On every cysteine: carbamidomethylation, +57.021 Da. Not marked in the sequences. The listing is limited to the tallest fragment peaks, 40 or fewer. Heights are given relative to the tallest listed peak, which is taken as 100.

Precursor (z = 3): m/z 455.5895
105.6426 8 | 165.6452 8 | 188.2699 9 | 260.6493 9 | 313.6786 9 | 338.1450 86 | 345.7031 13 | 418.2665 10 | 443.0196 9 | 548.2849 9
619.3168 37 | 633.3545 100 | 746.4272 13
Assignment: EHAPIALSQTGIK [strong]
Precursor mass error: +0.5 ppm | Explained intensity: 80% | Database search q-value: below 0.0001 | Stretches of unproven order: E1-A3, P4-I5, S8-Q9, T10-K13
Explained peaks: 633.35 -> y6, 338.15 -> b3, 619.32 -> b6, 746.43 -> y7, 418.27 -> y4, 548.28 -> b5

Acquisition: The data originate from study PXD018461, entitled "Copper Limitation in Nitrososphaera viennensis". Sample: Nitrososphaera viennensis EN76. The proteins were cleaved with trypsin. Spectrometer: Q Exactive Plus. Charge deconvolution was applied to those fragments whose charge was readable.